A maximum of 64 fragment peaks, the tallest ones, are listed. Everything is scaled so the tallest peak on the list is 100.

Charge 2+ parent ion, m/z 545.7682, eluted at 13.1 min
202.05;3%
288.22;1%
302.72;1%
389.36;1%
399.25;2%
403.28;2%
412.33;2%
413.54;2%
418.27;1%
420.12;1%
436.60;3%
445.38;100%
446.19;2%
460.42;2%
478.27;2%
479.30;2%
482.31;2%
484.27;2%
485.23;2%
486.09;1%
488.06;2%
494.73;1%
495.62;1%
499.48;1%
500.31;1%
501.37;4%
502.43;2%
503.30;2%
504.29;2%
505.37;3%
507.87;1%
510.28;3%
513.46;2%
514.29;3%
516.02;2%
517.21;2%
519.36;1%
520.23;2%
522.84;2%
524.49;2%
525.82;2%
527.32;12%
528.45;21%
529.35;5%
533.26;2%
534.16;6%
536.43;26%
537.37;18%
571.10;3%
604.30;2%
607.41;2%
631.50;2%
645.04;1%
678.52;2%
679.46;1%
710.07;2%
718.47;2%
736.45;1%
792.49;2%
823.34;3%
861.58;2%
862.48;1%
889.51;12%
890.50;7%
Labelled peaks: 460.42 is y4; 607.41 is y5 +M(+15.99); 889.51 is y8 +PNA; 445.38 is y8^2; 202.05 is b2 +SN; 484.27 is b5 +PNA; 536.43 is parent-H2O^2; 890.50 is y8 isotope
Interpretation: SNPNAM(+15.99)ATIR
Posterior probability: 99%
Other contenders: none
Formula: C43H75N15O16S
Monoisotopic mass: 1089.5237 Da
Bonds covered: 3 of 9
Neutral mass: 1089.522 Da
Residues the ladder does not order: S1-N2, P3-A5, A7-R10

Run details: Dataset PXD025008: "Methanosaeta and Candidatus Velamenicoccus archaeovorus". Sample conditions: run type: fraction series; organism: Methanosaeta and Candidatus Velamenicoccus archaeovorus (enrichment culture); material: cells; medium: methanogenic medium with limonene as carbon source; extract: 10 000 S pellet (10kS cells); fraction: gel slice 02. Protease used: trypsin. Fragmentation: CID; instrument: LTQ Orbitrap Velos. Fragment m/z values are accurate only to about 0.5.